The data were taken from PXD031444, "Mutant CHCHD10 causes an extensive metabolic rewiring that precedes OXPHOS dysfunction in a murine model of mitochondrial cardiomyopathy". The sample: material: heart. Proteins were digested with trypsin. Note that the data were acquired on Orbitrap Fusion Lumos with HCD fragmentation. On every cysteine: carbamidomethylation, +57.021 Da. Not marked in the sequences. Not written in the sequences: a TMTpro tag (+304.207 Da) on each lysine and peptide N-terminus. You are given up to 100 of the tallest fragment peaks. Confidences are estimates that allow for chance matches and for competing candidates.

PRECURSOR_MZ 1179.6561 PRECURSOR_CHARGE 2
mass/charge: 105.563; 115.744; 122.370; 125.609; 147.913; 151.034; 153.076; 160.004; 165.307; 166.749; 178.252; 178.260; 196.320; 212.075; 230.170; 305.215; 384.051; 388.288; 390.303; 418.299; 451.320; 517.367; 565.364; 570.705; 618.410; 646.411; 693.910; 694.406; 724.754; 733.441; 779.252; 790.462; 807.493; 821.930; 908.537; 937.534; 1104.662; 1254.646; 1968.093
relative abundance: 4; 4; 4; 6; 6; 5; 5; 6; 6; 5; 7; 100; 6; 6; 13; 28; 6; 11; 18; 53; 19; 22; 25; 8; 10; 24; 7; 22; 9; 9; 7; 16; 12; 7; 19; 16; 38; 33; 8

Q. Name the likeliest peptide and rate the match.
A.
* LVESGFTTDPVTIENK [0.99]

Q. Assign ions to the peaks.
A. 305.215 -> cleaved tag, 390.303 -> a1, 418.299 -> b1, 451.320 -> y1, 517.367 -> b2, 565.364 -> y2, 618.410 -> a3, 646.411 -> b3, 694.406 -> y3, 733.441 -> b4, 790.462 -> b5, 807.493 -> y4, 908.537 -> y5, 937.534 -> b6, 1104.662 -> y7, 1254.646 -> b9